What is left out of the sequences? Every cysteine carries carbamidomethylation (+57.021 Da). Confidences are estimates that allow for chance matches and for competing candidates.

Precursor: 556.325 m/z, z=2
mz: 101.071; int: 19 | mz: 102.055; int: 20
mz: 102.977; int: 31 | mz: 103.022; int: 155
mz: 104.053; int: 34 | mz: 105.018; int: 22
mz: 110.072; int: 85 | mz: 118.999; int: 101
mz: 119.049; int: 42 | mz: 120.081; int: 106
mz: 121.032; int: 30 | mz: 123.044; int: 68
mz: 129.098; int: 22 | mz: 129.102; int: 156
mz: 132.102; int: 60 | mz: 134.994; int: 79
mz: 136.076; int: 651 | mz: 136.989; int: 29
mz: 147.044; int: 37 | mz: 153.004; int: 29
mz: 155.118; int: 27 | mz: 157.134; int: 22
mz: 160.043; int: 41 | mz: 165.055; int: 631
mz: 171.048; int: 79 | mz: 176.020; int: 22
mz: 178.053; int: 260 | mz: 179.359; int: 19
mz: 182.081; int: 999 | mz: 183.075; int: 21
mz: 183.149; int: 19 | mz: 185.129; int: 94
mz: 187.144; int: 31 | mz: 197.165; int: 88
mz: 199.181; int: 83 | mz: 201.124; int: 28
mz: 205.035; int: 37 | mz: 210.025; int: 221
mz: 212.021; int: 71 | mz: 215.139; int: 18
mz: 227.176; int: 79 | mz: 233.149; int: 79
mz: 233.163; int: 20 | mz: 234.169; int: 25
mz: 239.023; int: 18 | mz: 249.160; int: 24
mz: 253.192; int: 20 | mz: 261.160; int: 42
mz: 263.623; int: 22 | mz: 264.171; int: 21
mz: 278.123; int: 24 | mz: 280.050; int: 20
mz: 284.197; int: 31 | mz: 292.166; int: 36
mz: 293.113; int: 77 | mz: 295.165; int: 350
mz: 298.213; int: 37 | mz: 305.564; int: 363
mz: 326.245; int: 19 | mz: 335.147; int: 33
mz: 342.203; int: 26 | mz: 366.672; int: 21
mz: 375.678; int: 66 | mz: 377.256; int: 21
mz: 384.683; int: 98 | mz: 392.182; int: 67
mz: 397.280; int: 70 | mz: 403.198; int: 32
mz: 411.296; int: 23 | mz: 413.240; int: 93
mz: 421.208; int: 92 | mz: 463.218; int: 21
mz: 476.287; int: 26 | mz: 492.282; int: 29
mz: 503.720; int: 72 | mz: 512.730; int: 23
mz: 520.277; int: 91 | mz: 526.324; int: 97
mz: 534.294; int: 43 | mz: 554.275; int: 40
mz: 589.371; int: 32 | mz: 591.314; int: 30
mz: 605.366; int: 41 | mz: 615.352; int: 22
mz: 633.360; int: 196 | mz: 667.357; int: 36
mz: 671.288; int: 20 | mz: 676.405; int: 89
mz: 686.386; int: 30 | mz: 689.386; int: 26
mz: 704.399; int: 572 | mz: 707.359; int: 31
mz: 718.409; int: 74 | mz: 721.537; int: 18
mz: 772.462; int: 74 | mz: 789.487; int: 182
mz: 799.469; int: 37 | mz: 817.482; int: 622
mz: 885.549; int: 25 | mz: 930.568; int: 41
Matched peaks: {"182.081": "y1 +Y", "295.165": "y2 +L", "292.166": "b2 +KY", "421.208": "b3 +E", "520.277": "b4 +V", "633.360": "b5 +L", "704.399": "b6 +A", "817.482": "b7 +L", "930.568": "b8 +L", "403.198": "b3-18", "615.352": "b5-18", "686.386": "b6-18", "799.469": "b7-18", "264.171": "a2", "492.282": "a4", "605.366": "a5", "676.405": "a6", "789.487": "a7", "157.134": "int LA-28", "185.129": "int LA", "199.181": "int LL-28", "227.176": "int LL", "284.197": "int VLA", "293.113": "int YE", "298.213": "int LAL", "342.203": "int EVL", "392.182": "int YEV", "397.280": "int VLAL", "411.296": "int LALL", "413.240": "int EVLA", "102.055": "imm(E)", "136.076": "imm(Y)"}
Candidate sequences: {"KYEVLALLY": "99%"}
PTMs: none
Formula: C55H86N10O14
Theoretical neutral mass: 1110.6325 Da
Explained intensity: 53%
Cleavages seen: 7 of 8
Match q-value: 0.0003
From protein: Calsequestrin-1 (Casq1, O09165)
Position in protein: 63-71
Peptide ends: one end was not made by the enzyme
Order not fixed by the main ion series: K1-Y2

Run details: Sample from Mus musculus. Bone/cartilage: DTT/IAA, 4 M GuHCl, trypsin; plasma and cryomilled skin: urea/SDS extraction, methanol/chloroform precipitation, trypsin; C18 SPE. Nano-LC (50 cm EASY-Spray, 60 min gradient) on Orbitrap Fusion Lumos or Q Exactive HF. Sample details: treatment: pulsed SILAC heavy lysine diet. The digest was prepared with trypsin. The fragmentation method was HCD.